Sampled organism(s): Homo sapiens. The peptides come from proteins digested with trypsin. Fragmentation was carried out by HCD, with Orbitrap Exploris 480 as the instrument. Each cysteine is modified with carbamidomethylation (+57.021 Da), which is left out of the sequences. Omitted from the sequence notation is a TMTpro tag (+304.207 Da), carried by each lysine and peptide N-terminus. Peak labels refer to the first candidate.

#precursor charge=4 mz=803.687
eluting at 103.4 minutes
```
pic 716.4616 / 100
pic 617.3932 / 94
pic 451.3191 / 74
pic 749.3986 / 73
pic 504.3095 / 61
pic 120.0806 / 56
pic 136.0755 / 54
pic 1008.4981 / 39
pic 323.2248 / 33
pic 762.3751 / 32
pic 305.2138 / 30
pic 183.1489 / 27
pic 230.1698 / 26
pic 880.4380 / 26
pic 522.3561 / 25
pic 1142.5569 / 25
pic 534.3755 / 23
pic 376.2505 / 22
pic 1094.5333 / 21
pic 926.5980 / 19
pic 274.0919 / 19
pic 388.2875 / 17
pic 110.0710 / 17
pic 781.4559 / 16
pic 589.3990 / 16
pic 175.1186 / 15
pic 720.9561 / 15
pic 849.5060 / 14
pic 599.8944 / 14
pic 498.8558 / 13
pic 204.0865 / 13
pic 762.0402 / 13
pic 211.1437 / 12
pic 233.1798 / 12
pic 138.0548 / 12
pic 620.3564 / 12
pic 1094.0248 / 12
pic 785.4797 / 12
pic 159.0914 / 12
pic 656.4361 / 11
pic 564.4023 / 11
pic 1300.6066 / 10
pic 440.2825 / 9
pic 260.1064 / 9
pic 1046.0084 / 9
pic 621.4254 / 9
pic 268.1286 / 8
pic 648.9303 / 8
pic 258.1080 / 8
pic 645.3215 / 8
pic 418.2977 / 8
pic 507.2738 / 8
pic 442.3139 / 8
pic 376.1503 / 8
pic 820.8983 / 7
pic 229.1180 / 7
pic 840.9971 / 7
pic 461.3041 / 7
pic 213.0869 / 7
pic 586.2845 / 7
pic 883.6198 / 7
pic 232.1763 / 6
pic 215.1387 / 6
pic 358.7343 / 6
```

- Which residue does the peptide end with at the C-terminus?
  Residue: lysine (K).

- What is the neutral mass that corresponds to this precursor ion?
  It comes to 3210.719 Da, via (m/z − 1.00728) × 4.

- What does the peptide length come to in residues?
  Length: 19 residues.

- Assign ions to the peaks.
  451.32 is y1, 883.62 is y2, 442.31 is y2++, 498.86 is y3++, 534.38 is y4++, 599.89 is y5++, 656.44 is y6++, 720.96 is y7++, 785.48 is y8++, 849.51 is y9++, 507.27 is b2, 620.36 is b3, 749.40 is b4, 880.44 is b5, 1008.50 is b6, 1300.61 is b8, 841.00 is y9-NH3++, 136.08 is immonium Y, 305.21 is whole tag

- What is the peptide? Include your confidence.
  1. SDLEMQYETLQEELMALKK (near certain, 99%)